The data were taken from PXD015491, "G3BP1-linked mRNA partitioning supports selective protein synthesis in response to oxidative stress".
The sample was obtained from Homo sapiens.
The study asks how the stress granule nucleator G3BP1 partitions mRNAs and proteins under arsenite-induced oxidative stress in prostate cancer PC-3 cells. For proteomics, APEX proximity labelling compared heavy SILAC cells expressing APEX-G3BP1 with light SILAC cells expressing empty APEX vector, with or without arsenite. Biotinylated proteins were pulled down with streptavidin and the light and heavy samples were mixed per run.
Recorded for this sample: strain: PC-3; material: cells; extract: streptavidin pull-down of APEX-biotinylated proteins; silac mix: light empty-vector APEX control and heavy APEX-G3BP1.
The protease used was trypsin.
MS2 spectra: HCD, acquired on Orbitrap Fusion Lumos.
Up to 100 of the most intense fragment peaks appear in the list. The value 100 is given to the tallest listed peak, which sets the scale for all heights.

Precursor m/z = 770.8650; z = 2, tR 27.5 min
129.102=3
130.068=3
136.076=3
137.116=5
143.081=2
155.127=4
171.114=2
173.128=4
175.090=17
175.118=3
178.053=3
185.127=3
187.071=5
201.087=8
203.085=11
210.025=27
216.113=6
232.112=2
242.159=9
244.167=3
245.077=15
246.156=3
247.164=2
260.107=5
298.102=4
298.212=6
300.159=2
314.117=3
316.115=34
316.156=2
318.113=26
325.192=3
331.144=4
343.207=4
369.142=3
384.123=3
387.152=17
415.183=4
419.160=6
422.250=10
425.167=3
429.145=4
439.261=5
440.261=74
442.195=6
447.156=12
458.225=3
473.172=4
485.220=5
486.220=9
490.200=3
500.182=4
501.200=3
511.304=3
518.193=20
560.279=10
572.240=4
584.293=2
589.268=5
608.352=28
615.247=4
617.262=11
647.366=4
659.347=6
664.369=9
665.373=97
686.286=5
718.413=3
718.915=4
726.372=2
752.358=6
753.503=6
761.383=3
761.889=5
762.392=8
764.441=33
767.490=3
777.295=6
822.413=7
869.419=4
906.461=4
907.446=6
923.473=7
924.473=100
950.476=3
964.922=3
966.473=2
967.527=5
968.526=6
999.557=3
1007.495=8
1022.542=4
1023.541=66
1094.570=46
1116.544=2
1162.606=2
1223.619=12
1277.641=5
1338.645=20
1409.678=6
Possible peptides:
- MADEAVC(cam)VGPAPTSK(+8) (high, 99%)
Mods: carbamidomethylation on C7 and a heavy SILAC label on K15; Precursor mass error: +0.1 ppm; Explained intensity: 74%; Cleavages seen: 13 of 14; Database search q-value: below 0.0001; From protein: Propionyl-CoA carboxylase alpha chain, mitochondrial (PCCA, P05165); Protein positions: 105-119; Order not fixed by the main ion series: P10-A11
Fragment assignments: y1-18 at 137.116, y1 at 155.127, int AV at 171.114, a2 at 175.090, int AD at 187.071, int EA at 201.087, b2 at 203.085, int VC(cam)-28 at 232.112, y2 at 242.159, int DE at 245.077, int VC(cam) at 260.107, int ADE-18 at 298.102, int EAV at 300.159, int ADE at 316.115, b3 at 318.113, int AVC(cam) at 331.144, y3 at 343.207, int ADEA at 387.152, int DEAV at 415.183, a4 at 419.160, y4-18 at 422.250, b4-18 at 429.145, y4 at 440.261, b4 at 447.156, a5 at 490.200, b5-18 at 500.182, b5 at 518.193, a6 at 589.268, y6 at 608.352, b6 at 617.262, y7-18 at 647.366, y7 at 665.373, y8 at 764.441, b7 at 777.295, y9-18 at 906.461, y9-17 at 907.446, y9 at 924.473, y10 at 1023.541, y11 at 1094.570, y12 at 1223.619, y13 at 1338.645, y14 at 1409.678